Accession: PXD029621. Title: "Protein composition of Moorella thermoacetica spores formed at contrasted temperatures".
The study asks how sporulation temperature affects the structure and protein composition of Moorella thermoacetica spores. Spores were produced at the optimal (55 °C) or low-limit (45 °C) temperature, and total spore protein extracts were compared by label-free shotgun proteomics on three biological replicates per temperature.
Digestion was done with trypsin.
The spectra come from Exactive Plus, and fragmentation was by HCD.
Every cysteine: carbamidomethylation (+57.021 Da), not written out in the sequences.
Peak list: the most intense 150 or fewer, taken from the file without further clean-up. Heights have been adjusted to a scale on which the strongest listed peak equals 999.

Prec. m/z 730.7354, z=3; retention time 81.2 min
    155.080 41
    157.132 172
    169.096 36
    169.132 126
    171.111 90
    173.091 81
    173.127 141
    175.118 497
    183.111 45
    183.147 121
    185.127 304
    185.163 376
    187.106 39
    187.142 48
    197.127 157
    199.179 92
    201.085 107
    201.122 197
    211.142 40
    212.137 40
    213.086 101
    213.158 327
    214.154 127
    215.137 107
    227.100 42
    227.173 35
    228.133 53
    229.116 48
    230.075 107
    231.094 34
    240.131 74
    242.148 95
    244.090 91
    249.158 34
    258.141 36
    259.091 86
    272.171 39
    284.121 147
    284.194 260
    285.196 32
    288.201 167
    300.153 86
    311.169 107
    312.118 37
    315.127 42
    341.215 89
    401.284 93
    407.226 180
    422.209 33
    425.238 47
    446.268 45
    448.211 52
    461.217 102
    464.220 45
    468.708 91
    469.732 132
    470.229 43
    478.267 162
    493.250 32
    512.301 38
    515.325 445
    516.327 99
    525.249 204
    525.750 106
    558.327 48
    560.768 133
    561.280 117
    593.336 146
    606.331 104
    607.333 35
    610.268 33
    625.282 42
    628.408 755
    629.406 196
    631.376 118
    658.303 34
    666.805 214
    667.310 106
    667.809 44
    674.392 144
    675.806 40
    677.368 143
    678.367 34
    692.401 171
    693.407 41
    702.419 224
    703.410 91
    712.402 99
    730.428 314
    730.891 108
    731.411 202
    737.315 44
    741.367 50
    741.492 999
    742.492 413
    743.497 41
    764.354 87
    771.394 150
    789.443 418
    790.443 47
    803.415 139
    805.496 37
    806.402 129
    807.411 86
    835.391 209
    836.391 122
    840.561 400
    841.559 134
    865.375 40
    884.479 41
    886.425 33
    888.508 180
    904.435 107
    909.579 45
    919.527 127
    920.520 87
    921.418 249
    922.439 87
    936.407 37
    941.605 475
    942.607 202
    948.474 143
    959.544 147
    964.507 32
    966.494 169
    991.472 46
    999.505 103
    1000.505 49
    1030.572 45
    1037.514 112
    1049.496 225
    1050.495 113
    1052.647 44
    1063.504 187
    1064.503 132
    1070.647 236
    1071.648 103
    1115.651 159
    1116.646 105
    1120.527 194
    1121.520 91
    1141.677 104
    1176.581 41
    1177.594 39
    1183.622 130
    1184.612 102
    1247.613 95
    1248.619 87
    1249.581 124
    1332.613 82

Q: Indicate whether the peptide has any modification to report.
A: No, none.

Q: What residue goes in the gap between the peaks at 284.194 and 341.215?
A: The peaks are 57.021 apart, matching glycine (G) with residue mass 57.021.

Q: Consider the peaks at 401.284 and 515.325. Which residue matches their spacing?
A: The observed gap, 114.041, agrees with the residue mass of asparagine (N), 114.043.

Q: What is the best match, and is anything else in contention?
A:
1) IAVGHQAEDQAETVLLNLLR (99%)

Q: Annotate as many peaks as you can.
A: y6 at 741.492 | y5 at 628.408 | y1 at 175.118 | y8 at 941.605 | y4 at 515.325 | y6 iso1 at 742.492 | y7 at 840.561 | int(VL-28) at 185.163 | int(VL) at 213.158 | b2 at 185.127 | b3 at 284.194 | y9 at 1070.647 | b10 at 1049.496 | b13-18(2+) at 666.805 | b10(2+) at 525.249 | y8 iso1 at 942.607 | int(TV) at 201.122 | y5 iso1 at 629.406 | b11 at 1120.527 | a2 at 157.132 | y2 at 288.201 | b5 at 478.267 | b7 at 677.368 | int(TV-28) at 173.127 | y7 iso1 at 841.559 | b11(2+) at 560.768 | b8 at 806.402 | b12 at 1249.581 | b10 iso1 at 1050.495 | int(AE) at 201.085 | b13-18(2+) iso1 at 667.310 | b10(2+) iso1 at 525.750 | b6 at 606.331 | y10 at 1141.677 | y9 iso1 at 1071.648 | b9(2+) at 461.217 | int(ET-18) at 213.086 | y4 iso1 at 516.327 | y3 at 401.284 | int(LL-28) at 199.179 | int(DQ) at 244.090 | int(AV) at 171.111 | b4 at 341.215 | b8 iso1 at 807.411 | b13-18 at 1332.613 | int(AE-28) at 173.091 | int(LN) at 228.133 | int(TV-18) at 183.111 | y9-18 at 1052.647 | b13-18(2+) iso2 at 667.809 | int(DQA) at 315.127 | b12(2+) at 625.282 | y6 iso2 at 743.497 | b13(2+) at 675.806 | int(LL) at 227.173 | b6 iso1 at 607.333 | int(ET) at 231.094 | b7 iso1 at 678.367 | int(VGHQ) at 422.209 | b3 iso1 at 285.196